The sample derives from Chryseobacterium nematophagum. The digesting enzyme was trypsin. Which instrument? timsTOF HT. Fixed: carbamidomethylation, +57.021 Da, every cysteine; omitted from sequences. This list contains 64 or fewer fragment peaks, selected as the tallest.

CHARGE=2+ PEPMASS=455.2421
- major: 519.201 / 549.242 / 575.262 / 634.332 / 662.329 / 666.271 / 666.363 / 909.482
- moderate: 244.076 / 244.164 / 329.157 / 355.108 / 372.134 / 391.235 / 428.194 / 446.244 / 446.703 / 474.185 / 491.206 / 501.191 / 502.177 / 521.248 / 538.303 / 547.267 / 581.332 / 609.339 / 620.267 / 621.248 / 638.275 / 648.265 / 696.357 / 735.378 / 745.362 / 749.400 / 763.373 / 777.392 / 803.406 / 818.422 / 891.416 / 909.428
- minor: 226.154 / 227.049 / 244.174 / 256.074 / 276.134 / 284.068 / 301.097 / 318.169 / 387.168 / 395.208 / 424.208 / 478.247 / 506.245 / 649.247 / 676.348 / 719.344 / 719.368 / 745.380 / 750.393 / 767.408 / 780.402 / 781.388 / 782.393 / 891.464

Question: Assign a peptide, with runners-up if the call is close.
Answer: GRDGYLTK [near certain, 98%]

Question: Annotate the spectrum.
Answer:
909.48 p
662.33 b6
634.33 a6
549.24 b5
763.37 b7
735.38 a7
521.25 a5
745.36 b7-H2O
329.16 b3
581.33 y5
696.36 y6

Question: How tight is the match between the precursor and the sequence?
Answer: Expected m/z 455.2431; deviation -2.1 ppm.

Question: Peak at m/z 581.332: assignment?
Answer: m/z 581.332 is labelled y5, which refers to the last 5 residues (GYLTK), charge 1+.

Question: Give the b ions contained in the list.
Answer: b3, b5, b6 and b7.